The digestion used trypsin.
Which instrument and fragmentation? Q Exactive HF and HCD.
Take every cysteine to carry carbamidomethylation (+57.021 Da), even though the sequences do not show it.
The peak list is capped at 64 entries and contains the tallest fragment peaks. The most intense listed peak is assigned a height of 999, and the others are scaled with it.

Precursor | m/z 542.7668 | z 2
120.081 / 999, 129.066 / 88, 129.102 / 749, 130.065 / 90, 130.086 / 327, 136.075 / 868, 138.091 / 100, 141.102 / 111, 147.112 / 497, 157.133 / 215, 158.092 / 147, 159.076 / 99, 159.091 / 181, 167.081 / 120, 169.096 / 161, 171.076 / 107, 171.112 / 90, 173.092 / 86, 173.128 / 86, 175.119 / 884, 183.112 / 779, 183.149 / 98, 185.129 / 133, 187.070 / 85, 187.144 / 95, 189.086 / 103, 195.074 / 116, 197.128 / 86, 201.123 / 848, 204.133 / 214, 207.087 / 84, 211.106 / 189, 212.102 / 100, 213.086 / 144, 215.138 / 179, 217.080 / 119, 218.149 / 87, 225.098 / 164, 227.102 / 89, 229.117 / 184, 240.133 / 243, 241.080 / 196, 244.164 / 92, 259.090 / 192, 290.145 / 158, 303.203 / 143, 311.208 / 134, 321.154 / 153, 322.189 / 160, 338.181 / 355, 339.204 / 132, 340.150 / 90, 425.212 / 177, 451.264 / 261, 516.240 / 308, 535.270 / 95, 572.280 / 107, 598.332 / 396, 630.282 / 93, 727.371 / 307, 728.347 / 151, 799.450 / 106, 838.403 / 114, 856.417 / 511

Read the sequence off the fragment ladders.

The precursor ion (m/z 542.7668, charge 2+) has a neutral mass of 1083.519 Da.

y ladder as read from the C-terminus, with water plus a proton (19.018) as the base:
y1 175.119: +156.101 = R
y2 338.181: +163.062 = Y
y3 451.264: +113.083 = L/I
y4 598.332: +147.068 = F
y5 727.371: +129.039 = E
y6 856.417: +129.046 = E
From: last y ion; to: whole peptide (MH+); difference: 228.11 = a gap, perhaps D + L/I, or E + V, or M + P

Reading, N- to C-terminus: (228.11 Da)EEFLYR (unresolved stretches are given as masses). I and L are not distinguished.

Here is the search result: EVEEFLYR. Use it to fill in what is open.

EV weighs 228.111, for the gap of 228.11.
The whole peptide comes to 1083.524 Da, against 1083.519 measured.

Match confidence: near certain
Fragment assignments:
- immonium F, 120.081
- immonium Y, 136.075
- y1-NH3+, 158.092
- y1+, 175.119
- a2+, 201.123
- b2-H2O+, 211.106
- b2+, 229.117
- internal EE-H2O, 241.080
- internal EE, 259.090
- y2-NH3+, 321.154
- y2+, 338.181
- b3-H2O+, 340.150
- y3+, 451.264
- y4+, 598.332
- y5+, 727.371
- y6-H2O+, 838.403
- y6+, 856.417